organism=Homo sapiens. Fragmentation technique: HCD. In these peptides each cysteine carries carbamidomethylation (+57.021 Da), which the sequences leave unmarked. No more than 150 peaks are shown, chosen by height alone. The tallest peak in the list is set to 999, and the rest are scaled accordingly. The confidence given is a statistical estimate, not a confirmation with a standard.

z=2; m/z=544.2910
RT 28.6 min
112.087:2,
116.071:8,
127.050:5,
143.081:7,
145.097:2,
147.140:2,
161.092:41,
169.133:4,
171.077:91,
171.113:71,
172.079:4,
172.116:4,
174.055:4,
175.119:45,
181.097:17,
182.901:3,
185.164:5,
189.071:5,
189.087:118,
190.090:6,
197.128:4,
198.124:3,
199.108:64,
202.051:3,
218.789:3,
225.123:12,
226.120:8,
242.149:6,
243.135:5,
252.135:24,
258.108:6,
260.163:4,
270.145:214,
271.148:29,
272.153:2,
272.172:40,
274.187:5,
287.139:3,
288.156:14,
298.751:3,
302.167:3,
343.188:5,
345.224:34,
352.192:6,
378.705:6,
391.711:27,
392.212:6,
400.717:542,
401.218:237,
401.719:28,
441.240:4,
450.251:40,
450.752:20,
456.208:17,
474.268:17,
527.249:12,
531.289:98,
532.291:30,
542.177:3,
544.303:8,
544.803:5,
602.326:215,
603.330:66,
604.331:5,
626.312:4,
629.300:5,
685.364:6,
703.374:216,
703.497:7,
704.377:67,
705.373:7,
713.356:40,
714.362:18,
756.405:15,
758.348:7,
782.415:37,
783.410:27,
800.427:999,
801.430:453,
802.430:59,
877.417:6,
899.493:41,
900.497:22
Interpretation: TSVPTAGEAVR
Certainty: 99%
Mods: none
Molecular formula: C45H78N14O17
Precursor error: +0.5 ppm
Bonds covered: 9 of 10
Source protein: Tigger transposable element-derived protein 5 (TIGD5, Q53EQ6)
Taxon: Homo sapiens
Precursor neutral mass: 1086.567 Da
Residues the ladder does not order: T1-S2
Peak annotations:
m/z 800.43: y(8)
m/z 400.72: y(8)(2+)
m/z 801.43: y(8) iso1
m/z 401.22: y(8)(2+) iso1
m/z 703.37: y(7)
m/z 602.33: y(6)
m/z 270.15: b(3)-H2O
m/z 189.09: b(2)
m/z 531.29: y(5)
m/z 171.08: b(2)-H2O
m/z 171.11: internal AV
m/z 704.38: y(7) iso1
m/z 603.33: y(6) iso1
m/z 199.11: internal PT
m/z 802.43: y(8) iso2
m/z 175.12: y(1)
m/z 899.49: y(9)
m/z 161.09: a(2)
m/z 450.25: y(9)(2+)
m/z 782.42: y(8)-H2O
m/z 345.22: y(3)
m/z 532.29: y(5) iso1
m/z 271.15: b(3)-H2O iso1
m/z 401.72: y(8)(2+) iso2
m/z 391.71: y(8)-H2O(2+)
m/z 900.50: y(9) iso1
m/z 450.75: y(9)(2+) iso1
m/z 456.21: internal PTAGE
m/z 474.27: y(4)
m/z 181.10: internal PT-H2O
m/z 288.16: b(3)
m/z 527.25: internal PTAGEA
m/z 190.09: b(2) iso1
m/z 392.21: y(8)-H2O(2+) iso1
m/z 685.36: y(7)-H2O
m/z 352.19: y(7)(2+)
m/z 258.11: internal AGE
m/z 274.19: y(2)
m/z 343.19: y(7)-H2O(2+)
m/z 604.33: y(6) iso2
m/z 169.13: internal VP-CO
m/z 172.08: b(2)-H2O iso1
m/z 197.13: internal VP
m/z 260.16: a(3)
m/z 172.12: internal AV iso1
m/z 272.15: b(3)-H2O iso2
m/z 112.09: immonium R-NH3